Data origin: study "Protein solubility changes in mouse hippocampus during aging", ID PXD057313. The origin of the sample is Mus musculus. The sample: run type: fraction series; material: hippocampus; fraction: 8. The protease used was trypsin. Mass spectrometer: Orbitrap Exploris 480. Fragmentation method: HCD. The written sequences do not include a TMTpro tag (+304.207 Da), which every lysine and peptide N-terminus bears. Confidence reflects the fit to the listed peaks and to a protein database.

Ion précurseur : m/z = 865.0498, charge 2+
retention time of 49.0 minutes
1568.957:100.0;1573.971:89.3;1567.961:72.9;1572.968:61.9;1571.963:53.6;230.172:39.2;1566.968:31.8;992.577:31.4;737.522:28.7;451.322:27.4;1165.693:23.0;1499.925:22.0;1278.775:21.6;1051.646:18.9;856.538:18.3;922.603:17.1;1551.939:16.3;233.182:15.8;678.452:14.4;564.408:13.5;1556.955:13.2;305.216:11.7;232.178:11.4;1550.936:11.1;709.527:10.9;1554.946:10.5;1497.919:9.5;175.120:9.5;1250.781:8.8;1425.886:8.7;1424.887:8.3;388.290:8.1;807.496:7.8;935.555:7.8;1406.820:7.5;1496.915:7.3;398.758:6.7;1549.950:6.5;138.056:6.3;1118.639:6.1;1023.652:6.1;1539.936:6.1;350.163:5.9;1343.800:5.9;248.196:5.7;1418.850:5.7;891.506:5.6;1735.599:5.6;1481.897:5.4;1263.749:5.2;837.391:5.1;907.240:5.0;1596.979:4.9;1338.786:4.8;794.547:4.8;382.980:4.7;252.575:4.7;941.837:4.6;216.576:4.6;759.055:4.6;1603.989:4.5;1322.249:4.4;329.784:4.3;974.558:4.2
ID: KGQENLK - 0.99
Formula: C58[13C]21H136N14[15N]6O21 | Theoretical neutral mass: 1728.0716 Da | Cleavages seen: 6 of 6 | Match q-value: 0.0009 | Order taken from the database: none
Fragment annotation: whole tag at 305.216, y1+ at 451.322, y2+ at 564.408, y3+ at 678.452, a1+ at 709.527, b1+ at 737.522, b2+ at 794.547, y4+ at 807.496, p-NH3++ at 856.538, b3+ at 922.603, y5+ at 935.555, y6-H2O+ at 974.558, y6+ at 992.577, a4+ at 1023.652, b4+ at 1051.646, b5+ at 1165.693, a6+ at 1250.781, b6+ at 1278.775